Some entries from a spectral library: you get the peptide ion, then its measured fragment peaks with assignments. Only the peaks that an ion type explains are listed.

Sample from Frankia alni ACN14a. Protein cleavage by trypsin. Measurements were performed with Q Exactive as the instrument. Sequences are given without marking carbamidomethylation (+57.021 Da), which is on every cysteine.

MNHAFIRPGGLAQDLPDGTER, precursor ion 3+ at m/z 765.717
175.1192 35 y1
181.1082 8 int(HA-CO)
209.1037 20 int(HA)
213.0871 6 int(PD)
229.0638 6 b2-NH3
246.0908 6 b2
337.6582 10 y6++
365.1398 12 b3-H2O
366.1252 9 b3-NH3
383.1499 35 b3
437.1633 9 b4-NH3
454.1843 17 b4
462.2309 69 y4
601.2544 6 b5
674.3108 56 y6
684.0215 39 y19+++
746.3635 15 b14-NH3++
760.0385 25 prec-NH3+++
787.3950 45 y7
791.4022 13 y15++
847.9466 23 y16++
902.4302 15 y8
921.4810 83 y17++
956.9995 100 y18++
1025.5265 24 y19++
1030.4913 8 y9
1425.7050 9 y14
Match probability: 0.99

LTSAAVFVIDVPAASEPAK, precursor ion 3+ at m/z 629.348
141.1024 10 int(PA-CO)
147.1129 8 y1
169.0974 14 int(PA)
185.1648 4 int(VI-CO)
187.1443 11 a2
197.1283 6 b2-H2O
213.1593 4 int(VI)
215.1392 11 b2
218.1501 4 y2
219.1495 8 int(VF-CO)
229.1185 12 int(ID)
240.1348 11 int(PAA)
247.1441 11 int(VF)
284.1600 3 b3-H2O
297.1921 4 y3-H2O
315.2029 45 y3
327.1663 3 int(PAAS)
328.1866 7 int(VID)
329.1834 7 int(SAAV)
331.1605 5 int(TSAA)
346.2127 3 int(VFV)
385.7060 46 y8++
426.2357 8 b5-H2O
444.2440 9 b5
456.2079 15 int(PAASE)
475.2548 10 int(FVID)
525.3044 10 b6-H2O
531.2767 11 y5
543.3150 13 b6
602.3146 22 y6
673.3535 22 y7
690.3810 14 b7
752.3920 4 y8-H2O
770.4050 100 y8
789.4502 10 b8
869.4725 8 y9
984.4981 17 y10
1097.5829 9 y11
Match probability: 0.99

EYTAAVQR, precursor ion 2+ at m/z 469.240
72.0814 56 imm V
74.0607 29 imm T
84.0450 33 imm E-H2O
101.0713 40 imm Q
102.0554 41 a1
112.0867 20 imm R-NH3
136.0756 63 imm Y
158.0920 18 y1-NH3
175.1188 100 y1
265.1180 68 a2
303.1770 30 y2
376.1488 24 b3-H2O
402.2456 37 y3
473.2836 79 y4
544.3196 50 y5
645.3679 67 y6
Match probability: 0.99

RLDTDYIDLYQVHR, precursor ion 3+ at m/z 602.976
136.0758 88 imm Y
175.1191 49 y1
200.1394 7 int(QV-CO)
201.1231 12 int(LD-CO)
228.1347 24 int(QV)
229.1181 15 int(LD)
312.1784 22 y2
351.6873 10 y5++
385.2195 8 b3
411.2461 27 y3
522.2820 10 y8++
539.3054 47 y4
601.2943 96 b5
685.3403 9 y5-NH3
702.3686 69 y5
764.3581 100 b6
815.4520 28 y6
913.4563 6 y7-NH3
930.4789 68 y7
992.4686 81 b8
1105.5457 18 b9
Match probability: 0.99

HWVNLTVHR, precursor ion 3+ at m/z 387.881
86.0970 100 imm L/I
87.0561 6 imm N
110.0716 65 imm H
112.0872 9 imm R-NH3
156.5924 7 y2++
158.0923 8 y1-NH3
159.0922 7 imm W
173.1286 35 int(TV-CO)
175.1191 80 y1
201.1229 11 int(TV)
295.1507 6 y2-NH3
296.1504 13 a2
312.1788 22 y2
324.1444 21 b2
411.2461 30 y3
423.2122 9 b3
512.2932 25 y4
537.2591 28 b4
650.3391 7 b5
Match probability: 0.99

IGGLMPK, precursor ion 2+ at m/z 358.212
70.0660 2 imm P
84.0813 2 imm K-NH3
86.0971 100 imm L/I
104.0532 3 imm M
129.1025 4 y1-H2O
143.1180 4 a2
147.1128 4 y1
171.1131 6 b2
200.1391 3 a3
226.1551 8 y2-H2O
228.1343 14 b3
244.1657 50 y2
375.2065 4 y3
545.3127 4 y5
602.3337 25 y6
Match probability: 0.99